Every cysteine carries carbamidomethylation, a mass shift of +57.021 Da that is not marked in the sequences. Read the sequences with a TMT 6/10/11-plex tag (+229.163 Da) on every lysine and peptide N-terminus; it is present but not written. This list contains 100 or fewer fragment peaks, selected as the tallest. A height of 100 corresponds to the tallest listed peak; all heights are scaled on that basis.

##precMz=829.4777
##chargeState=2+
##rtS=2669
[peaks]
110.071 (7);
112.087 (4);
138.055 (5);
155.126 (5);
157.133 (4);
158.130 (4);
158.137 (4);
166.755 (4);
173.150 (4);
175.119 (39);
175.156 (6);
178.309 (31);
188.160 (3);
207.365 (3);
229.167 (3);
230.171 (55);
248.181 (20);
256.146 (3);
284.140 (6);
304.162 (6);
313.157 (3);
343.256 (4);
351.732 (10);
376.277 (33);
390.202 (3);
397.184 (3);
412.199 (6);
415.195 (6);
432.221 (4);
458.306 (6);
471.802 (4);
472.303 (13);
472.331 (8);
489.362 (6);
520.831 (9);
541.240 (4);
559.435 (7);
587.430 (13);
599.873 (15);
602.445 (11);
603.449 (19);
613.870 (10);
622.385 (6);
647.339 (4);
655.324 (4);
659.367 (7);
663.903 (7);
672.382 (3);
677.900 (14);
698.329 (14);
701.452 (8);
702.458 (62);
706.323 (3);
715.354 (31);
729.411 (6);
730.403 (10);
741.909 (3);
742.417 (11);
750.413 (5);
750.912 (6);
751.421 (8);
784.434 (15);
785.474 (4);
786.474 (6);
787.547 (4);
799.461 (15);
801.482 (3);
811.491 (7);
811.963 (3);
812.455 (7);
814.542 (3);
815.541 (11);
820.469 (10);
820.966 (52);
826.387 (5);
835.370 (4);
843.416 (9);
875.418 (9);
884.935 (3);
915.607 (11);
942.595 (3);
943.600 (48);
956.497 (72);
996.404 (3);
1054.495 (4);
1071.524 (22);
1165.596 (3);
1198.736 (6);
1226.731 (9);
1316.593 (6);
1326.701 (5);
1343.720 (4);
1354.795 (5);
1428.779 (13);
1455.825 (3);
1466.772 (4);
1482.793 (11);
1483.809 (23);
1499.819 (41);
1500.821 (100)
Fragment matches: 112.087 is imm(R-NH3) | 175.119 is y1 | 230.171 is whole tag | 256.146 is int PW-CO | 284.140 is int PW | 304.162 is y2 | 412.199 is int QPW | 415.195 is y3-NH3 | 432.221 is y3 | 472.303 is b4^2 | 520.831 is b5^2 | 541.240 is int PWQE | 559.435 is a1 | 587.430 is b1 | 613.870 is b6^2 | 677.900 is b7^2 | 698.329 is y5-NH3 | 702.458 is b2 | 715.354 is y5 | 742.417 is b8^2 | 787.547 is a3 | 815.541 is b3 | 820.469 is precursor-H2O^2 | 820.966 is precursor-NH3^2 | 826.387 is y6-NH3 | 843.416 is y6 | 915.607 is a4 | 943.600 is b4 | 956.497 is y7 | 1054.495 is y8-NH3 | 1071.524 is y8 | 1198.736 is a6 | 1226.731 is b6 | 1354.795 is b7
Hits:
1. KDIQPWQER (prob. 99%)
Modified residues: only the fixed ones; Chemical formula: C69[13C]8H122N18[15N]2O20; Theoretical neutral mass: 1656.9353 Da; Precursor mass error: +3.3 ppm; Cleavages seen: 8 of 8; Protein: Photosystem II CP43 reaction center protein (psbC, P56778); Organism: Arabidopsis thaliana

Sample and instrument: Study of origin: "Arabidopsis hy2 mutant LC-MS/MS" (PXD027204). Sample origin: Arabidopsis thaliana. The study asks how the phytochromobilin synthase gene HY2 takes part in the salt stress response of Arabidopsis. Seedlings of wild type (Col-4) and the hy2 mutant were treated with 200 mM NaCl or water (mock) for 5 h. Proteins were compared by TMT6-labelled quantitative proteomics with peptide pre-fractionation. Sample conditions: strain: Col-4; material: seedlings; genotype: wild type; medium: half-strength Murashige and Skoog, 1% sucrose, agar; fraction: 5. The sample was digested using trypsin. Precursors were fragmented using HCD; instrument: Orbitrap Fusion Lumos.